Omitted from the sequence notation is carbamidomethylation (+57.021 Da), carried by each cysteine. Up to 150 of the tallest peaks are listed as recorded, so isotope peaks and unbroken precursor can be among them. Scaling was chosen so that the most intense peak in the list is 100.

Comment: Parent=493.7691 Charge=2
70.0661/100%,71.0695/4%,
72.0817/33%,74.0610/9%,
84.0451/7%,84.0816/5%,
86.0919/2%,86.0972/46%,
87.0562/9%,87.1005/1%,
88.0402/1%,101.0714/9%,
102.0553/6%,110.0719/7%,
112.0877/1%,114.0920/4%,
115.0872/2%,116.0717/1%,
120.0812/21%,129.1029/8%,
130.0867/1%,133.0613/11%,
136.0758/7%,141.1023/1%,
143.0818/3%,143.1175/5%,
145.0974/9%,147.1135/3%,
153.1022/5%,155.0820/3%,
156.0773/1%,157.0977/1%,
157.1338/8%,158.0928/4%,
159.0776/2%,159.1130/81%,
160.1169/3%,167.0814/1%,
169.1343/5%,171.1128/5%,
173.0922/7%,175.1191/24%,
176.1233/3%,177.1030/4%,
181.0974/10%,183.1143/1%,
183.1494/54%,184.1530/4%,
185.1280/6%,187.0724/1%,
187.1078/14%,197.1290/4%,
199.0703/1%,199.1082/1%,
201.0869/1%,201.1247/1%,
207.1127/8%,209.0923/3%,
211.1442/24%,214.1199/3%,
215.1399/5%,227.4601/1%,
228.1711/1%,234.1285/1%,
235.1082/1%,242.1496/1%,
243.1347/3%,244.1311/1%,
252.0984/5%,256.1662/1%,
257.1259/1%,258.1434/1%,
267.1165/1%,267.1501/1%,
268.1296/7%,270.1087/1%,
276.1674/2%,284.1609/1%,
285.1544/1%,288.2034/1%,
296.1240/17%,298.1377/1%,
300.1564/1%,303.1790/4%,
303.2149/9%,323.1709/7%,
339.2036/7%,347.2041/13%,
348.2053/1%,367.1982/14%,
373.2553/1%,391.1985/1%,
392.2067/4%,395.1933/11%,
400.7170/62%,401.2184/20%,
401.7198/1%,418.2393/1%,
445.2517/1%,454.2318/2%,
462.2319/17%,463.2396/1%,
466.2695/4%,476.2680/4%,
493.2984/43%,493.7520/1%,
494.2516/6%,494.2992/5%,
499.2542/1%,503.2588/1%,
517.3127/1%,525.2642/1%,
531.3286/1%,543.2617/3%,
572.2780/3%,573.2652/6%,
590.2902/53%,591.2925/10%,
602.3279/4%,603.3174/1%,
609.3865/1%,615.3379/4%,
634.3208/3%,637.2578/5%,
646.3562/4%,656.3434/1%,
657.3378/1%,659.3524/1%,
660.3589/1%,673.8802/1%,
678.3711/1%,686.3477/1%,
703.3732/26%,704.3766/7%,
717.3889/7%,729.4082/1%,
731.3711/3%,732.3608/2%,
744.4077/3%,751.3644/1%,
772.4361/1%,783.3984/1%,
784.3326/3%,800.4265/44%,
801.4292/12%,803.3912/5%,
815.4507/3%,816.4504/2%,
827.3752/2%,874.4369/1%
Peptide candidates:
* SVPLQDATR (99%)
Modifications: none; Calculated mass: 985.5193 Da; Explained intensity: 66%; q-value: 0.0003; Source protein: 6-phosphofructokinase (pfkB, Q1D9T1); Residues: 82-90; Species: Myxococcus xanthus
Peaks accounted for: 175.12 y1 +R, 276.17 y2 +T, 347.20 y3 +A, 462.23 y4 +D, 590.29 y5 +Q, 703.37 y6 +L, 800.43 y7 +P, 400.72 y7++, 187.11 b2 +SV, 284.16 b3 +P, 158.09 y1-NH3, 572.28 y5-H2O, 573.27 y5-NH3, 686.35 y6-NH3, 783.40 y7-NH3, 392.21 y7-NH3++, 159.11 a2, 256.17 a3, 145.10 AT-CO internal, 155.08 AT-H2O internal, 159.08 DA-CO internal, 169.13 VP-CO internal, 173.09 AT internal, 183.15 PL-CO internal, 187.07 DA internal, 197.13 VP internal, 211.14 PL internal, 242.15 LQ internal, 339.20 PLQ internal, 454.23 PLQD internal, 525.26 PLQDA internal, 70.07 imm. P, 72.08 imm. V, 74.06 imm. T, 84.05 imm. Q-NH3, 86.10 imm. L/I, 88.04 imm. D, 101.07 imm. Q, 112.09 imm. R-NH3, 71.07 imm. P isotope, 87.10 imm. L/I isotope, 160.12 a2 isotope, 176.12 y1 isotope, 184.15 PL-CO internal isotope, 348.21 y3 isotope, 401.22 y7++ isotope, 401.72 y7++ 2nd isotope, 463.24 y4 isotope, 591.29 y5 isotope, 704.38 y6 isotope, 801.43 y7 isotope

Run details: In terms of species, the sample is from Myxococcus xanthus DK 1622. Sample conditions: strain: DK1622 derivative. Proteins were subjected to digestion with trypsin. Recorded on Q Exactive.